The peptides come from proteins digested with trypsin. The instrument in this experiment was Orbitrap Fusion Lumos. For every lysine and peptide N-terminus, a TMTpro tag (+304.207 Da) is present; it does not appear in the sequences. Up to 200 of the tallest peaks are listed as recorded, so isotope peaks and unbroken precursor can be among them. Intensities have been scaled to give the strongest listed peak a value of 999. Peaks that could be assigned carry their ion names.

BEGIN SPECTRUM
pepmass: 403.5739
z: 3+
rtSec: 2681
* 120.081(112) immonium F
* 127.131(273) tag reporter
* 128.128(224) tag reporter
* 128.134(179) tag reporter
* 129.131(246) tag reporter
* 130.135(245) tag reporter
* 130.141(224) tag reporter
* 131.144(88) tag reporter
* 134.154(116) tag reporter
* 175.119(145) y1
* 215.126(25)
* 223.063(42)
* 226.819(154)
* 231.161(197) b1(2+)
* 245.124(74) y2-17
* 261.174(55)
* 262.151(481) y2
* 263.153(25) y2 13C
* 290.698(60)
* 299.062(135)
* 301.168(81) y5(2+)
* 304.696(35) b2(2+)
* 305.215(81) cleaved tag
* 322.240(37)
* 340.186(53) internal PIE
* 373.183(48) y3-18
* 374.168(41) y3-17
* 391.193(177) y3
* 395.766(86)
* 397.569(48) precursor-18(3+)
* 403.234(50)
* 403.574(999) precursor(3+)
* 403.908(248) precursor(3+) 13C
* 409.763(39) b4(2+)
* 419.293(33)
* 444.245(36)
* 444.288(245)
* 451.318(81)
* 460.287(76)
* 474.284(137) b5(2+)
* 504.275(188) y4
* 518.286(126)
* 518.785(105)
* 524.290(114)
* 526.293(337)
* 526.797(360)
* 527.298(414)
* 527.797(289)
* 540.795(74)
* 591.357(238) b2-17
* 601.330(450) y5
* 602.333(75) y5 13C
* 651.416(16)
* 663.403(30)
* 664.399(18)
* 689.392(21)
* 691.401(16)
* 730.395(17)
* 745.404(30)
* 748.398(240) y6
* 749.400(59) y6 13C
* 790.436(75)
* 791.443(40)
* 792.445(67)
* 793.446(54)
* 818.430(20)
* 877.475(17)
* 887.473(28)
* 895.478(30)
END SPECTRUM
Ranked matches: {"RFPIESR": "very strong"}
Modified residues: only the fixed ones | Molecular formula: C48[13C]7H90N14[15N]2O14 | Bond coverage: 6 of 6 | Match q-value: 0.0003